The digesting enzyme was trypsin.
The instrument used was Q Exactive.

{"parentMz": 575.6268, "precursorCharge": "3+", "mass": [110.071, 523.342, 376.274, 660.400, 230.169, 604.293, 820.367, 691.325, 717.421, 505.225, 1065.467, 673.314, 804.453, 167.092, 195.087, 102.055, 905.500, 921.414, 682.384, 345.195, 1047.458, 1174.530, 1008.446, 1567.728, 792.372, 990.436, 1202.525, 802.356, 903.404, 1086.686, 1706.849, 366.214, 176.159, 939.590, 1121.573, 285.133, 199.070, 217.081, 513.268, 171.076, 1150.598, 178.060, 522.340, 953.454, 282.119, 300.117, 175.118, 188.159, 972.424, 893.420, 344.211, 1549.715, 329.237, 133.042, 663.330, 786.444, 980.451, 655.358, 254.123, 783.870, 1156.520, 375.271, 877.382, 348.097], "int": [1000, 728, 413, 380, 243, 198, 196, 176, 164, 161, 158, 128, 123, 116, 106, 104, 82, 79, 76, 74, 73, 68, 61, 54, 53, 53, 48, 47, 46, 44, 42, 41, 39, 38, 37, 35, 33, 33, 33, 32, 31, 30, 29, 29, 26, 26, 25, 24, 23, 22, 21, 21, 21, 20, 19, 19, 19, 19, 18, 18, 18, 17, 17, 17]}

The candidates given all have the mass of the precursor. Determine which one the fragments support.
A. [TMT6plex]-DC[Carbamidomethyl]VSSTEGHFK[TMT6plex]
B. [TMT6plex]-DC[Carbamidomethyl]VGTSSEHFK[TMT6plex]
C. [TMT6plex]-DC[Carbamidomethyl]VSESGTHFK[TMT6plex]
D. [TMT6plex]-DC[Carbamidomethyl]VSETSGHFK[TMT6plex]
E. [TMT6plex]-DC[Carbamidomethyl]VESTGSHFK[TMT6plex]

Result: D, [TMT6plex]-DC[Carbamidomethyl]VSETSGHFK[TMT6plex]. The b and y ions that match come to 12 for A, 9 for B, 12 for C, 16 for D and 13 for E.

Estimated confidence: very high
Matched peaks: 102.055 imm E, 110.071 imm H, 133.042 imm C(cam), 167.092 int(GH-CO), 195.087 int(GH), 199.070 int(SE-H2O), 217.081 int(SE), 230.169 whole tag, 282.119 int(SGH), 285.133 int(HF), 345.195 b1, 376.274 y1, 505.225 b2, 523.342 y2, 604.293 b3, 660.400 y3, 663.330 a4, 673.314 b4-H2O, 691.325 b4, 717.421 y4, 786.444 y5-H2O, 792.372 a5, 802.356 b5-H2O, 804.453 y5, 820.367 b5, 893.420 a6, 903.404 b6-H2O, 905.500 y6, 921.414 b6, 980.451 a7, 990.436 b7-H2O, 1008.446 b7, 1047.458 b8-H2O, 1065.467 b8, 1121.573 y8, 1174.530 a9, 1202.525 b9